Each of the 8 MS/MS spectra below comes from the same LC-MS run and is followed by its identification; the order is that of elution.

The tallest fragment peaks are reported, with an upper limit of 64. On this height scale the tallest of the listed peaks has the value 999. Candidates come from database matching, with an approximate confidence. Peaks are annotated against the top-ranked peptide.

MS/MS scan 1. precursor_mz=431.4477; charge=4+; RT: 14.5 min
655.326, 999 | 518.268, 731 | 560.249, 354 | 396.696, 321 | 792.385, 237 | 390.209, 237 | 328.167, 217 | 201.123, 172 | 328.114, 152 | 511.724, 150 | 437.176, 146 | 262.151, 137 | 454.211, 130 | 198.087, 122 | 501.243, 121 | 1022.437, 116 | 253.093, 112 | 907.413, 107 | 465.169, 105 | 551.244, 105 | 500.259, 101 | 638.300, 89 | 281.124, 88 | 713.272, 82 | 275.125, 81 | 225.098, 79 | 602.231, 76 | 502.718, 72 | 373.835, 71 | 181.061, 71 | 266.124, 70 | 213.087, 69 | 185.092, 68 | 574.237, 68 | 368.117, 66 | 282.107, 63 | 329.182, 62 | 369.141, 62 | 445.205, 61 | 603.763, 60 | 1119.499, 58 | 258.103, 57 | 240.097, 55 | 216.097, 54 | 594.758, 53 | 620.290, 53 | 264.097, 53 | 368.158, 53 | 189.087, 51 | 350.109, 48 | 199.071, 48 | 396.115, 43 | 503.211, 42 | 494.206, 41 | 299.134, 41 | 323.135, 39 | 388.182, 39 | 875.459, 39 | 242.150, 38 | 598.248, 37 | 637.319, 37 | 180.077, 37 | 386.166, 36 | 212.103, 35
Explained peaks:
262.151 y2
390.209 y3
518.268 y4
655.326 y5
328.167 y5++
792.385 y6
396.696 y6++
907.413 y7
454.211 y7++
1022.437 y8
511.724 y8++
1119.499 y9
560.249 y9++
373.835 y9+++
603.763 y10++
201.123 b2
329.182 b3
500.259 y4-H2O
501.243 y4-NH3
637.319 y5-H2O
638.300 y5-NH3
388.182 y6-NH3++
502.718 y8-H2O++
503.211 y8-NH3++
551.244 y9-H2O++
185.092 internal SP
189.087 internal ST
198.087 internal QS-H2O
213.087 internal PD
216.097 internal QS
225.098 internal DH-CO
242.150 internal LQ
253.093 internal DH
266.124 internal HQ
275.125 internal HH
328.114 internal PDD
368.117 internal DDH
465.169 internal PDDH
602.231 internal PDDHH
Candidates:
1. SLQSTSPDDHHQQSR (prob. 90%)

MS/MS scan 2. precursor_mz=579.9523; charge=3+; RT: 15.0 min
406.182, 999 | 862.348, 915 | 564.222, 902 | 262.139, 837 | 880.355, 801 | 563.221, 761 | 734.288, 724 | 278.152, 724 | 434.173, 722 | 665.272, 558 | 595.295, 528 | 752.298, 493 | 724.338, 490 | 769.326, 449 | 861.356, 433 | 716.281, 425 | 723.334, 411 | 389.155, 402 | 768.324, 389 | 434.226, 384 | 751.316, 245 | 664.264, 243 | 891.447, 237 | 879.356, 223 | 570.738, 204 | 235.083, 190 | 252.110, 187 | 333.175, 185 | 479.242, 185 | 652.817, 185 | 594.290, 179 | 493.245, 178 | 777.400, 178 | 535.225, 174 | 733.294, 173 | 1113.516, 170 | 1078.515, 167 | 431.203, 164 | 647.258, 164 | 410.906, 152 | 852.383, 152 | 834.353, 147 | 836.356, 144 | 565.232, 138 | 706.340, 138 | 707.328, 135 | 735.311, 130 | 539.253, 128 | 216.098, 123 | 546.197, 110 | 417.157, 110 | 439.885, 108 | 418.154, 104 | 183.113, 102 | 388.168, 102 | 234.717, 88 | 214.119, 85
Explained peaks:
262.139 y2
333.175 y3
434.226 y4
735.311 y7
836.356 y8
479.242 b5
595.295 b12++
652.817 b13++
Candidates:
1. GAVNHARPVTDADTADK (prob. 90%)

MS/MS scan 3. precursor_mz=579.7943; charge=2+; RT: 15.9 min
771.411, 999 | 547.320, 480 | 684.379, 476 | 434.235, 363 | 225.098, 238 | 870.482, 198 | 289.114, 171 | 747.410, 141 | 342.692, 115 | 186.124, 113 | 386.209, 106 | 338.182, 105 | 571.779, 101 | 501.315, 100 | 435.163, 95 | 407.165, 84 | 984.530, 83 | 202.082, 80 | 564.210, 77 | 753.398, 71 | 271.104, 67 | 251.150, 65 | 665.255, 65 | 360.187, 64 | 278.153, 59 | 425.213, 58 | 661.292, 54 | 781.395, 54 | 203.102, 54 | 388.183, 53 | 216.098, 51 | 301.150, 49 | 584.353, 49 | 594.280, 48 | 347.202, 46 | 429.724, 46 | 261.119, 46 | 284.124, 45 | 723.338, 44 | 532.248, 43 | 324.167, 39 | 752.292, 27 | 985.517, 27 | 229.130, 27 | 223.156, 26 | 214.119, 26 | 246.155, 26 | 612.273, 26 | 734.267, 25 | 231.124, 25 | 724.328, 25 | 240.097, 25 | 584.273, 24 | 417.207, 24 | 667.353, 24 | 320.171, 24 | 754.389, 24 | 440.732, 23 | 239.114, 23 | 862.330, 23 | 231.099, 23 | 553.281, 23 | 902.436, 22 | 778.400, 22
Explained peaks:
246.155 y2
347.202 y3
434.235 y4
547.320 y5
684.379 y6
342.692 y6++
771.411 y7
386.209 y7++
870.482 y8
984.530 y9
289.114 b3
388.183 b4
612.273 b6
229.130 y2-NH3
417.207 y4-NH3
667.353 y6-NH3
753.398 y7-H2O
754.389 y7-NH3
271.104 b3-H2O
261.119 a3
360.187 a4
186.124 internal NV-CO
202.082 internal SN
214.119 internal NV
223.156 internal HL-CO
225.098 internal SH
251.150 internal HL
301.150 internal SNV
320.171 internal SHL-H2O
324.167 internal VSH
338.182 internal SHL
425.213 internal SHLS
Candidates:
1. SSNVSHLSTAR (prob. 90%)

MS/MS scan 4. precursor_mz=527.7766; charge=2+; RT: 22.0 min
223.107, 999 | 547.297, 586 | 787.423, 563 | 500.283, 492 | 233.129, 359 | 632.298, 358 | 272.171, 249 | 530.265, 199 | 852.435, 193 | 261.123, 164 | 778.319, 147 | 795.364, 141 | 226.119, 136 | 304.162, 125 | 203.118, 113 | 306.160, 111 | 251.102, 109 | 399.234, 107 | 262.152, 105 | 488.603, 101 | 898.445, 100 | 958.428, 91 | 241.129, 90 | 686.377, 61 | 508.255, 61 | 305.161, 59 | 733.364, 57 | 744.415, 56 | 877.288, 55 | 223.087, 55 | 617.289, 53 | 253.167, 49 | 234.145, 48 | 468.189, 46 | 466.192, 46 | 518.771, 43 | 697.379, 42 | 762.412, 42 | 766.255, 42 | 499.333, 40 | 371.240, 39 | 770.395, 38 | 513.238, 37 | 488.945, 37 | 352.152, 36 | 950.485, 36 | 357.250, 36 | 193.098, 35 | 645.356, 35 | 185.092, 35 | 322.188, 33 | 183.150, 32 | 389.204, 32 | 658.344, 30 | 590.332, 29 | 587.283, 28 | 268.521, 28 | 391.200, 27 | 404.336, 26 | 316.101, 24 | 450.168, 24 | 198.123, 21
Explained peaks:
322.188 y2
547.297 y4
251.102 b2
352.152 b3
508.255 b4
733.364 b6
305.161 y2-NH3
530.265 y4-NH3
686.377 y5-NH3
787.423 y6-NH3
950.485 y7-NH3
587.283 b5-H2O
223.107 a2
518.771 precursor-H2O++
Candidates:
1. SYTRPQFR (prob. 95%)

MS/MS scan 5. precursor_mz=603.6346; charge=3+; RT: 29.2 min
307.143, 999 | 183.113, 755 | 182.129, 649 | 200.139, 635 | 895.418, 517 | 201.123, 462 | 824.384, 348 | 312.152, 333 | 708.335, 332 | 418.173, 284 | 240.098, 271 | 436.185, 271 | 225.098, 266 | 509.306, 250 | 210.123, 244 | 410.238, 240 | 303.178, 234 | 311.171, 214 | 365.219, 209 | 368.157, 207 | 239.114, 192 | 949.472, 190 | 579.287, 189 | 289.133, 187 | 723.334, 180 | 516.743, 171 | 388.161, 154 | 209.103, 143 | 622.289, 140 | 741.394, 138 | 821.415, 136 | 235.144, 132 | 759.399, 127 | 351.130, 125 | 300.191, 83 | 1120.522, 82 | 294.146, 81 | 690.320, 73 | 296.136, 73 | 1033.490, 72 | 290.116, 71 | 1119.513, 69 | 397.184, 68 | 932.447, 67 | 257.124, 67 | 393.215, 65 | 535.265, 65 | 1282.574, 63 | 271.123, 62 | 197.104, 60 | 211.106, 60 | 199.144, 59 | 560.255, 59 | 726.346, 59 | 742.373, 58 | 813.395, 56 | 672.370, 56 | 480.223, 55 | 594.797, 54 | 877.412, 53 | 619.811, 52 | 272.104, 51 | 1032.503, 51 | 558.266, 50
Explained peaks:
307.143 y2
436.185 y3
622.289 y5
723.334 y6
824.384 y7
895.418 y8
516.743 y9++
1119.513 y10
560.255 y10++
1282.574 y11
289.133 y2-H2O
290.116 y2-NH3
418.173 y3-H2O
877.412 y8-H2O
210.123 b2-H2O
211.106 b2-NH3
311.171 b3-H2O
312.152 b3-NH3
410.238 b4-H2O
509.306 b5-H2O
672.370 b6-H2O
759.399 b7-H2O
200.139 a2
183.113 internal VT-H2O
197.104 internal SH-CO
199.144 internal VV
201.123 internal VT
209.103 internal HA
225.098 internal SH
296.136 internal SHA
300.191 internal VTV
388.161 internal YSH
397.184 internal SHAT
1120.522 y10 iso1
Candidates:
1. QVTVVYSHATTSVEC[Carbamidomethyl]K (prob. 99%)
Probably co-isolated: QQQIEFEQR (2+), giving b2 257.124, y2 303.178, y4 579.287, y5 708.335, y6 821.415, y7 949.472

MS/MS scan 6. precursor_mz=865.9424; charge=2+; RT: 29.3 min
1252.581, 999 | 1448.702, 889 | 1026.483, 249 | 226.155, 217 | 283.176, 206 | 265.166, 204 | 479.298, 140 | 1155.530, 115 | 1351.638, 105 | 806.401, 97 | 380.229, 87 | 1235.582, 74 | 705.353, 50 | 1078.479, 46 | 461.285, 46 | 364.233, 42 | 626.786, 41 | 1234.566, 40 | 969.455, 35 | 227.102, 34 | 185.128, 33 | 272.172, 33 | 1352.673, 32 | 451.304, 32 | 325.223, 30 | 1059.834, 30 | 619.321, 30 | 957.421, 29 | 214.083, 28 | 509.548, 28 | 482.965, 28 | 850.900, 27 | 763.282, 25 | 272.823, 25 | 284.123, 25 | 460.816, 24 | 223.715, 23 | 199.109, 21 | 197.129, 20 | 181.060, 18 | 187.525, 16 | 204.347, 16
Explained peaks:
705.353 y7
806.401 y8
969.455 y9
1026.483 y10
1155.530 y11
1252.581 y12
626.786 y12++
1351.638 y13
1448.702 y14
283.176 b3
380.229 b4
479.298 b5
1234.566 y12-H2O
265.166 b3-H2O
461.285 b5-H2O
1352.673 b14-H2O
451.304 a5
185.128 internal IA
197.129 internal PV
199.109 internal PE-CO
226.155 internal PK
227.102 internal PE
284.123 internal PEG
325.223 internal KPV
Candidates:
1. GPKPVPEGYTSGSIADR (prob. 99%)

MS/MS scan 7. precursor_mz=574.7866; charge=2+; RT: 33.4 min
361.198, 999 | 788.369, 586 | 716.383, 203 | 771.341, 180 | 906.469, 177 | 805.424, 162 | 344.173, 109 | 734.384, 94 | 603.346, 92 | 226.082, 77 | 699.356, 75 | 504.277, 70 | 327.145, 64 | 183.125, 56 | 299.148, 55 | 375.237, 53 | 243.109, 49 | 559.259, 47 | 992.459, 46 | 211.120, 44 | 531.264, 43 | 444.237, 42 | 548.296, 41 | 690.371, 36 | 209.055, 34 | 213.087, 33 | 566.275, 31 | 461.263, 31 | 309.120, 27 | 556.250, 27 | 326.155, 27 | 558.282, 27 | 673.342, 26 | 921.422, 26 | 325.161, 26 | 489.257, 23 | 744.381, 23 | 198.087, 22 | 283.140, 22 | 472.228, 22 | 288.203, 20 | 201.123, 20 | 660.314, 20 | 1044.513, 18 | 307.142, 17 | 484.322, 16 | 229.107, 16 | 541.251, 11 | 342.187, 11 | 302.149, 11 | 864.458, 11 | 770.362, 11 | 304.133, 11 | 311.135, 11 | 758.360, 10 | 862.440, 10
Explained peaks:
361.198 y2
660.314 y5
921.422 y7
992.459 y8
342.187 b3
489.257 b4
673.342 b6
788.369 b7
344.173 y2-NH3
556.250 y4-NH3
211.120 b2-NH3
325.161 b3-NH3
472.228 b4-NH3
558.282 b5-H2O
559.259 b5-NH3
770.362 b7-H2O
771.341 b7-NH3
461.263 a4
566.275 precursor-NH3++
213.087 internal PD
Candidates:
1. RANFSPDWR (prob. 99%)

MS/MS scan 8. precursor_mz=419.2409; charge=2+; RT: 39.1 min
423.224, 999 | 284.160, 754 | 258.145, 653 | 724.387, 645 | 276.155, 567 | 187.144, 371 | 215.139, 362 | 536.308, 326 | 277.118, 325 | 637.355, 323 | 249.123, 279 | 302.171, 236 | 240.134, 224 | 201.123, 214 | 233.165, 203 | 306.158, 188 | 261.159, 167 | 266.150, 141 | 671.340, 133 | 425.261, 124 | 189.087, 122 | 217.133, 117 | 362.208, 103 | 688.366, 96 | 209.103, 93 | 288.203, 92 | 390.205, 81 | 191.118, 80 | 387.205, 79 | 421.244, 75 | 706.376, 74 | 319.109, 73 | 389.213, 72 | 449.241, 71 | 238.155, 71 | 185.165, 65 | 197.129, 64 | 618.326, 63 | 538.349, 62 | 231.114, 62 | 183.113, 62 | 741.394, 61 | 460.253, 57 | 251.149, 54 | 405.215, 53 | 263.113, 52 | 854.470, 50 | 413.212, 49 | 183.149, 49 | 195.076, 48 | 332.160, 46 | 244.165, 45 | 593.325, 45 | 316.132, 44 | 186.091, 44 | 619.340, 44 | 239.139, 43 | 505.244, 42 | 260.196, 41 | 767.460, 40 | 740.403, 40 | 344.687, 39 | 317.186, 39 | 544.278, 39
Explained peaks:
276.155 y2
423.224 y3
536.308 y4
637.355 y5
724.387 y6
201.123 b2
302.171 b3
258.145 y2-H2O
405.215 y3-H2O
619.340 y5-H2O
706.376 y6-H2O
183.113 b2-H2O
284.160 b3-H2O
187.144 internal TL-CO
189.087 internal ST
197.129 internal TL-H2O
215.139 internal TL
233.165 internal LF-CO
249.123 internal FE-CO
261.159 internal LF
277.118 internal FE
362.208 internal TLF
390.205 internal LFE
449.241 internal STLF
Candidates:
1. LSTLFEK (prob. 99%)

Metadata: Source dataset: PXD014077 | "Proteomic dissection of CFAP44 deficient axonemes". Species sampled: Leishmania mexicana MHOM/GT/2001/U1103. Sample conditions: strain: MHOM/GT/2001/U1103 Cas9 T7; material: flagellar skeletons (axonemes) of promastigotes; genotype: parental (Cas9 T7); extract: detergent- and salt-insoluble flagellar skeleton fraction. Cleavage enzyme: trypsin. Instrument and fragmentation method: Q Exactive, HCD.